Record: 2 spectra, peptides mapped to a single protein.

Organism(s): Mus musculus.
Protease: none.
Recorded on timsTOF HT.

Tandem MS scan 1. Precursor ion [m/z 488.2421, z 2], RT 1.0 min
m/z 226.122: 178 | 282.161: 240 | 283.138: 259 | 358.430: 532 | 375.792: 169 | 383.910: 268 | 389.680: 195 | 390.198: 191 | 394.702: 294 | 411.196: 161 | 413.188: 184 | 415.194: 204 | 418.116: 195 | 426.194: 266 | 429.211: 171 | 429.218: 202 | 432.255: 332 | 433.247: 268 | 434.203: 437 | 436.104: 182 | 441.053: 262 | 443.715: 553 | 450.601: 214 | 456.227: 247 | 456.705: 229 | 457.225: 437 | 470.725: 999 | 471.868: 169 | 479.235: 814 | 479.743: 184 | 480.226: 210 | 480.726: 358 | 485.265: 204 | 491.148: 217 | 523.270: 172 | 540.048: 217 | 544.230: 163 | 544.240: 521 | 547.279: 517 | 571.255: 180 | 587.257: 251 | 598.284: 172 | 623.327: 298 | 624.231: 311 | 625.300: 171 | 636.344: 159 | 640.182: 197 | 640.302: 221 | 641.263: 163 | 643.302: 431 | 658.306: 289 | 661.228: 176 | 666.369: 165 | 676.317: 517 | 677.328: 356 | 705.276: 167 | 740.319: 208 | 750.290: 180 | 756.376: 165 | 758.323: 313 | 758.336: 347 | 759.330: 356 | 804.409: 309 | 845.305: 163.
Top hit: GNKEDVDKA
Probability: 0.99
Peak identities: precursor-18^2 (479.24); b8^2 (443.72); b5 (544.24); y5 (547.28); y6 (676.32); b6 (643.30); b7 (758.34); y7 (804.41); y6-18 (658.31); b3-17 (283.14); b3-18 (282.16); b7-18 (740.32); b4 (429.21); b6-18 (625.30); b4-18 (411.20)

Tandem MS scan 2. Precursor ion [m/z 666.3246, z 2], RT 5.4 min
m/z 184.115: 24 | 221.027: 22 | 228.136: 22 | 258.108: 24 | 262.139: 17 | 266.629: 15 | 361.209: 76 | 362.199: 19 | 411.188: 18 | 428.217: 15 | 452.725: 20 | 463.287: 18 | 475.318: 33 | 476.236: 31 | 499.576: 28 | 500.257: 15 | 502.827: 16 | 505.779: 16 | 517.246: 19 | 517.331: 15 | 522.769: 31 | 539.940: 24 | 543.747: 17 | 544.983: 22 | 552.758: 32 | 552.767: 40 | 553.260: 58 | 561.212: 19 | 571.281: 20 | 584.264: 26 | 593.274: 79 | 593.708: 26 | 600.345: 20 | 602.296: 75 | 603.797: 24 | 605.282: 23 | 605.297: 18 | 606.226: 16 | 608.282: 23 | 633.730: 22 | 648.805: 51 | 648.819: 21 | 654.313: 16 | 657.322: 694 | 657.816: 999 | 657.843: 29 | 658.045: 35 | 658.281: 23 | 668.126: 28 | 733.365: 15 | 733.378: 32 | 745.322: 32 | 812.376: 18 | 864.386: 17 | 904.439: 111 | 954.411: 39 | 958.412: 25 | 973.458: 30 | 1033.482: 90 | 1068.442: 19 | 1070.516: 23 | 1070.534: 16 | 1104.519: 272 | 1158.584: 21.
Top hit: QVAEGNKEDVDK
Probability: 0.99
Peak identities: precursor-17^2 (657.82); precursor-18^2 (657.32); y10 (1104.52); y8 (904.44); y9 (1033.48); b11^2 (593.27); y3 (361.21); y11^2 (602.30); b9-17 (954.41); y10^2 (552.76); y6 (733.38); y4 (476.24); b11-18^2 (584.26); internal-AEG (258.11); y5 (605.28); b10 (1070.52); b2 (228.14); y8^2 (452.73); y9^2 (517.25); b4-17 (411.19); y2 (262.14); b4 (428.22)

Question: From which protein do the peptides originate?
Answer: Aldehyde dehydrogenase, mitochondrial (Aldh2, P47738).

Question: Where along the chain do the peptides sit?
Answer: QVAEGNKEDVDK (69-80), GNKEDVDKA (73-81).

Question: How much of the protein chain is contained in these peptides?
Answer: 13 of 519 residues; coverage 3%.